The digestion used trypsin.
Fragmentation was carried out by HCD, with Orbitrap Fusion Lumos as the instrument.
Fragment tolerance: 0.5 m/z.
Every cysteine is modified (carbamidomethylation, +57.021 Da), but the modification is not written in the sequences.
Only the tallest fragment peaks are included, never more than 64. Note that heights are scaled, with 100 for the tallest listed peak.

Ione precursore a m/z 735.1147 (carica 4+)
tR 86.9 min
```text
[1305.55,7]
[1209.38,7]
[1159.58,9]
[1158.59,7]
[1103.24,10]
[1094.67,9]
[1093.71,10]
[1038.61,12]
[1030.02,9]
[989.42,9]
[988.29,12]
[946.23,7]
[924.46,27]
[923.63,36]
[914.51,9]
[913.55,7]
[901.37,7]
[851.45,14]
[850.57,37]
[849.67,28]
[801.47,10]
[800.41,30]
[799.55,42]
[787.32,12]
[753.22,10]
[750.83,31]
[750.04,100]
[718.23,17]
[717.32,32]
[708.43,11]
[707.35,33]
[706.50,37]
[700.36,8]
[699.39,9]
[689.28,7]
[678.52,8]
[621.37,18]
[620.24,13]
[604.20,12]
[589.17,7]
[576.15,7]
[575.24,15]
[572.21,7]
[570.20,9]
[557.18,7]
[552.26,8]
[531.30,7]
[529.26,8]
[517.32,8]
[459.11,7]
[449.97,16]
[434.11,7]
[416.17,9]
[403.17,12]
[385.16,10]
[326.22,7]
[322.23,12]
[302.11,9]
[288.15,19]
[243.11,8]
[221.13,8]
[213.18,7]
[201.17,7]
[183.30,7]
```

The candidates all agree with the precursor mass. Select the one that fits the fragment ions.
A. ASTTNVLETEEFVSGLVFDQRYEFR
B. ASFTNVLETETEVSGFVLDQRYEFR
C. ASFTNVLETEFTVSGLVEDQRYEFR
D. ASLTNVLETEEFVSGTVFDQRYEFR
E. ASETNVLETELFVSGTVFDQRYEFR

Answer: C
For the b and y ions, the match counts are 5 for A, 9 for B, 15 for C, 4 for D and 5 for E.

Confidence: 0.99
Interpreted peaks: 288.15 (b3-H2O), 322.23 (y2), 434.11 (y3-NH3), 449.97 (y6²⁺), 620.24 (b6), 621.37 (y9²⁺), 706.50 (y11²⁺), 750.04 (y12²⁺), 799.55 (y13²⁺), 914.51 (y15-H2O²⁺), 923.63 (y15²⁺), 988.29 (y16²⁺), 1038.61 (y17²⁺), 1103.24 (y18²⁺), 1159.58 (y19²⁺), 1209.38 (y20²⁺)